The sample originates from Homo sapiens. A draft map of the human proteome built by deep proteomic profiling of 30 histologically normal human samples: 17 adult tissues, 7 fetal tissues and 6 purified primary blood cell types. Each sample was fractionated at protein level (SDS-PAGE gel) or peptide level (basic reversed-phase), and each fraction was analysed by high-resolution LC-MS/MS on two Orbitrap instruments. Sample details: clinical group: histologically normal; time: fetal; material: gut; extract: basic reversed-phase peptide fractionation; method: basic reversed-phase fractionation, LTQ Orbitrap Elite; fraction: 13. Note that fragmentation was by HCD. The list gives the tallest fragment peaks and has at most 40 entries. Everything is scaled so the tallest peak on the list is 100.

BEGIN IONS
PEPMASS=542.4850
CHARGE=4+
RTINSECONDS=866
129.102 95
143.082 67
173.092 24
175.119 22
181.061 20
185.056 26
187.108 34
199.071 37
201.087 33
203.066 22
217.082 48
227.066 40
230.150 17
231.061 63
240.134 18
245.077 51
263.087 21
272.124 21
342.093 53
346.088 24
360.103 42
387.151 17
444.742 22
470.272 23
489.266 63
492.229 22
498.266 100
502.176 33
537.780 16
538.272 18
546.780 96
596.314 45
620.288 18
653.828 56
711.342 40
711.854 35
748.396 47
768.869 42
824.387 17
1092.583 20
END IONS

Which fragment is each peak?
y_2 263.087
y_4 492.229
y_5 620.288
y_8(2+) 489.266
y_9(2+) 546.780
y_10(2+) 596.314
y_11(2+) 653.828
y_12(2+) 711.342
b_2 143.082
b_3 272.124
b_4 387.151
b_5 502.176
y_2-H2O 245.077
y_9-H2O(2+) 537.780
y_9-NH3(2+) 538.272
internal AE-CO 173.092
internal DT-H2O 199.071
internal AE 201.087
internal DD-CO 203.066
internal DT 217.082
internal TK 230.150
internal DD 231.061
internal EDD-H2O 342.093
internal DDD 346.088
internal EDD 360.103

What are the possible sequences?
1) AAEDDEDDDVDTKKQKTDE (99%)